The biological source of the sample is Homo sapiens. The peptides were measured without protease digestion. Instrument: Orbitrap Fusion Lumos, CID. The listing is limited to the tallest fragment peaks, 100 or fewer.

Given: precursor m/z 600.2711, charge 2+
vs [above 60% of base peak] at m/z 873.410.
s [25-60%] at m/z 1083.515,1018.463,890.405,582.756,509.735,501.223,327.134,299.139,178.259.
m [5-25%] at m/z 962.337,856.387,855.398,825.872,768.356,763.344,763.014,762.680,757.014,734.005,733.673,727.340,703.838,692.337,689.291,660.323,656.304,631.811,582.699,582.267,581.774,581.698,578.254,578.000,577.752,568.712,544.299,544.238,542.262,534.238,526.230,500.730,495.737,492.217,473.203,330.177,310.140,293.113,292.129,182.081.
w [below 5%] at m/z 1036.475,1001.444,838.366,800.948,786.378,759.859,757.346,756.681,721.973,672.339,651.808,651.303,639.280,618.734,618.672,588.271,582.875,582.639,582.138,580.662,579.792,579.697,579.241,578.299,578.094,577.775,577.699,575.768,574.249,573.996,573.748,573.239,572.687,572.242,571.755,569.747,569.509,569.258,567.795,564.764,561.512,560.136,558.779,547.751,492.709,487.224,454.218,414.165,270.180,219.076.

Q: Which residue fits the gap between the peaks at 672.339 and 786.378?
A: The spacing comes out at 114.039. That corresponds to asparagine (N), residue mass 114.043.

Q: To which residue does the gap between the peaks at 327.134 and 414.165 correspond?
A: Measured gap 87.031 versus residue mass 87.032: a match to serine (S).

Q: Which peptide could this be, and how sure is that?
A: YYSNKAYQY, 99%

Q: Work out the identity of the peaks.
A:
182.081 → y1
292.129 → y2-H2O
293.113 → y2-NH3
299.139 → a2
310.140 → y2
327.134 → b2
330.177 → internal-SNK
414.165 → b3
473.203 → y3
500.730 → b8-H2O++
501.223 → b8-NH3++
509.735 → b8++
526.230 → y4-H2O
544.238 → y4
639.280 → b5-NH3
656.304 → b5
672.339 → y5
727.340 → b6
786.378 → y6
855.398 → y7-H2O
856.387 → y7-NH3
873.410 → y7
890.405 → b7
1001.444 → b8-NH3
1018.463 → b8
1036.475 → y8

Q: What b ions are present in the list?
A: b2, b3, b5, b6, b7 and b8.